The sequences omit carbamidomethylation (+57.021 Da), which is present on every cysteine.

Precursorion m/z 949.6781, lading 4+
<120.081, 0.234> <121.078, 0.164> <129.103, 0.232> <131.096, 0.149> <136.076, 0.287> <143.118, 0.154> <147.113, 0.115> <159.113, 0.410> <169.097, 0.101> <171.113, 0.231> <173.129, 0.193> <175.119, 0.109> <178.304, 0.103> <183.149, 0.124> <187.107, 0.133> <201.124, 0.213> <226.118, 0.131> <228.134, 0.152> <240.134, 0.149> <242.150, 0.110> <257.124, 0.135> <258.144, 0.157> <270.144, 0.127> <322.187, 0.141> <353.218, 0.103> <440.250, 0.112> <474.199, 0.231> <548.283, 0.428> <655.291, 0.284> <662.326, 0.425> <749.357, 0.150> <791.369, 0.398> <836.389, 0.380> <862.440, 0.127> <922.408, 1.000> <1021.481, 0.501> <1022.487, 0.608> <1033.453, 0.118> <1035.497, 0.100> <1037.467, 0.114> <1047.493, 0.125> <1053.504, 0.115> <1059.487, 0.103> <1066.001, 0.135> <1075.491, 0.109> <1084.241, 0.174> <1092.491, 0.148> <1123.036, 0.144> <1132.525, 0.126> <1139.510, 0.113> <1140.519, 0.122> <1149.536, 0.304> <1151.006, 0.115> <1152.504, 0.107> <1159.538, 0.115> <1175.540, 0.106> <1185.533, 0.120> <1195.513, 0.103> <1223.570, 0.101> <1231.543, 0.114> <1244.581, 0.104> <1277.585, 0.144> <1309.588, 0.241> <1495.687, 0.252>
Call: no confident match
Measured neutral mass: 3794.683 Da

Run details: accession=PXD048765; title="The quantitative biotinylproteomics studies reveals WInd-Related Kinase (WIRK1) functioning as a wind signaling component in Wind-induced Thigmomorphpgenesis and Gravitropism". Species sampled: Arabidopsis thaliana. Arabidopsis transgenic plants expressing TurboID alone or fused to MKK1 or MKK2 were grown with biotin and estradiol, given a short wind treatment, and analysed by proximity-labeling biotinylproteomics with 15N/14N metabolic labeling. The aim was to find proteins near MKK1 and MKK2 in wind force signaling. The sample: material: aerial parts; treatment: wind 4 m/s for 5 min; genotype: MKK2-TurboID transgenic. The instrument in this experiment was Orbitrap Fusion Lumos.